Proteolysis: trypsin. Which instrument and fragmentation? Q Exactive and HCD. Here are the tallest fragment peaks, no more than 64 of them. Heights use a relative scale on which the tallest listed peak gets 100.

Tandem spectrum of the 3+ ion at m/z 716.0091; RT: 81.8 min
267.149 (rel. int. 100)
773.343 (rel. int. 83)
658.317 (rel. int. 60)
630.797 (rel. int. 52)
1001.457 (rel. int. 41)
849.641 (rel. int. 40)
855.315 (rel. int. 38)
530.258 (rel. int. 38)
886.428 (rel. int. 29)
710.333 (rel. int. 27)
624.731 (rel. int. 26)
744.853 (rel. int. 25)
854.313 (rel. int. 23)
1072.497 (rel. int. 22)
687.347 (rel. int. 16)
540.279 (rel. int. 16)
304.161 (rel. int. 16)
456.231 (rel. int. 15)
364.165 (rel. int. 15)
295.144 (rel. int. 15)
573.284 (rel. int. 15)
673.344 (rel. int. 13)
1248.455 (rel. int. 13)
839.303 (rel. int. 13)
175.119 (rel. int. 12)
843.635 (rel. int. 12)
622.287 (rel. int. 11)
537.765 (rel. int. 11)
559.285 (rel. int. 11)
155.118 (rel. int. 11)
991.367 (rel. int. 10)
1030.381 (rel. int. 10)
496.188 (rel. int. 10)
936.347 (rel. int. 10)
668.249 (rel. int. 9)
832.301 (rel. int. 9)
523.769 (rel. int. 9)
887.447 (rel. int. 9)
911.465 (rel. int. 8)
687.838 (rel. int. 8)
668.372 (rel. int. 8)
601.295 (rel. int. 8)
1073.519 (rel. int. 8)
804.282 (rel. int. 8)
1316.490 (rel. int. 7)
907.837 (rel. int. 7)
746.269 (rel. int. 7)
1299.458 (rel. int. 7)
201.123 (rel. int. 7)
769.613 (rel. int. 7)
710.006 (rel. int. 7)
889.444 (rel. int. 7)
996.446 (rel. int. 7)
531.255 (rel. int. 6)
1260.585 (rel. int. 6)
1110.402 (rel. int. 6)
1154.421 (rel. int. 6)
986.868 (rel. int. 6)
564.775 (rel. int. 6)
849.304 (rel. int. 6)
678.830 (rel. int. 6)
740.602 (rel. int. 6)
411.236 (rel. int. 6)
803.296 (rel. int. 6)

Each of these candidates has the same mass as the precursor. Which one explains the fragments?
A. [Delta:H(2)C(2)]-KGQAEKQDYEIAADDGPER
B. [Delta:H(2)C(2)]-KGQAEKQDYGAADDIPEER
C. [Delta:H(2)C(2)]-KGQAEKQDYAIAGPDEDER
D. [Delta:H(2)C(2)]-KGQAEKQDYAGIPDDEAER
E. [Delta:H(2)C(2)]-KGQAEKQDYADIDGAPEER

Select E ([Delta:H(2)C(2)]-KGQAEKQDYADIDGAPEER). Matches (b and y ions) = 11 for A, 12 for B, 13 for C, 14 for D and 21 for E.

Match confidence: 90%
Explained peaks:
b1+ 155.118
y1+ 175.119
y2+ 304.161
b4+ 411.236
b8++ 456.231
y4+ 530.258
b9++ 537.765
b5+ 540.279
b10-NH3++ 564.775
b10++ 573.284
y5+ 601.295
b11-NH3++ 622.287
b11++ 630.797
y6+ 658.317
b6+ 668.372
b12-NH3++ 678.830
precursor-H2O+++ 710.006
precursor-NH3+++ 710.333
b13++ 744.853
y7+ 773.343
y8+ 886.428
b8+ 911.465
y18++ 996.446
y9+ 1001.457
y10+ 1072.497
b11+ 1260.585